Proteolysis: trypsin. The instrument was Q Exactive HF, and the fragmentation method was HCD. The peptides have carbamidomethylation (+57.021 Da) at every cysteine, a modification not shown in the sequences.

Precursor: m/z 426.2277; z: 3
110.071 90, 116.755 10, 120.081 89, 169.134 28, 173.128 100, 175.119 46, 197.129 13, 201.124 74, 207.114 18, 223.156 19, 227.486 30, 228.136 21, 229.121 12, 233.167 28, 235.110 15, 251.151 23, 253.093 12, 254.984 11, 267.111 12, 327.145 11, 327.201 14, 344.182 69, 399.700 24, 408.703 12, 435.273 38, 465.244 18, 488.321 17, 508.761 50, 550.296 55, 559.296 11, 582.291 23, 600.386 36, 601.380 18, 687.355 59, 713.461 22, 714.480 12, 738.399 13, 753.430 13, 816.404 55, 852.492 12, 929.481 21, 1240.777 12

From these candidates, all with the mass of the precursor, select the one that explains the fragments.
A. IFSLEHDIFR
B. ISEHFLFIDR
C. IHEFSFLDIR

Answer: A

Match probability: 0.99
Identified fragments: {"110.071": "imm. H", "120.081": "imm. F", "173.128": "int SL-CO", "175.119": "y1", "201.124": "int SL", "207.114": "int FS-CO", "233.167": "a2", "235.110": "int FS", "253.093": "int HD", "344.182": "y5²⁺", "399.700": "y6-H2O²⁺", "408.703": "y6²⁺", "435.273": "y3", "465.244": "y7²⁺", "508.761": "y8²⁺", "550.296": "y4", "582.291": "y9²⁺", "687.355": "y5", "816.404": "y6", "929.481": "y7"}